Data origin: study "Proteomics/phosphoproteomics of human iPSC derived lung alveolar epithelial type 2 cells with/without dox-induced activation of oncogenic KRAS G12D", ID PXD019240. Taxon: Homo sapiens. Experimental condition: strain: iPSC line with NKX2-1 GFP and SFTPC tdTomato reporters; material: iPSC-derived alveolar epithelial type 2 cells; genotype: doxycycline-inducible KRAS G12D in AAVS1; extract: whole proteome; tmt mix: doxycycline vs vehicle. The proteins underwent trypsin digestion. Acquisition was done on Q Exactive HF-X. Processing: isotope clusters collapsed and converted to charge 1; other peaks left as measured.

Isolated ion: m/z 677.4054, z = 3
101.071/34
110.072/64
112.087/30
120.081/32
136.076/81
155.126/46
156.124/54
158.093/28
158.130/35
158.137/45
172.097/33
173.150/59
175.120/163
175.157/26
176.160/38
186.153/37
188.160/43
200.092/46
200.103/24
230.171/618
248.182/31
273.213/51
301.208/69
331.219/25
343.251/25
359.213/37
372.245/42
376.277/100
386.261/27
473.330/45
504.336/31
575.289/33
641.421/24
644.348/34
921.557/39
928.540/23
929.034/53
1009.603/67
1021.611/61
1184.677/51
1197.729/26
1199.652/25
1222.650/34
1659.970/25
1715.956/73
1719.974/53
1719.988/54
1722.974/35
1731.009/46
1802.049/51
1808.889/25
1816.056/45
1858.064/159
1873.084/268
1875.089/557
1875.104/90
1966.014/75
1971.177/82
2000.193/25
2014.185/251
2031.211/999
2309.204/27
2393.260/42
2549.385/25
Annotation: y1 +R 175.120 | y6 1009.603 | b1 +(+229.16)-A 301.208 | b2 +A 372.245 | b5 +YK(+229.16)E 1021.611 | b6 +Y 1184.677 | y1-NH3 158.093 | a1 273.213 | imm. R-NH3 112.087 | imm. Y 136.076 | intact tag 230.171
Top candidate: (+229.16)-AAYK(+229.16)EYISNK(+229.16)R, high, 90%
Calculated monoisotopic mass: 2029.1929 Da | Precursor error: +0.7 ppm | Backbone bonds with an ion: 5 of 10 | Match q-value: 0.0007 | From protein: Nucleolar transcription factor 1 (UBTF, P17480) | Protein positions: 643-653 | Protein's organism: Homo sapiens | Observed mass: 2029.194 Da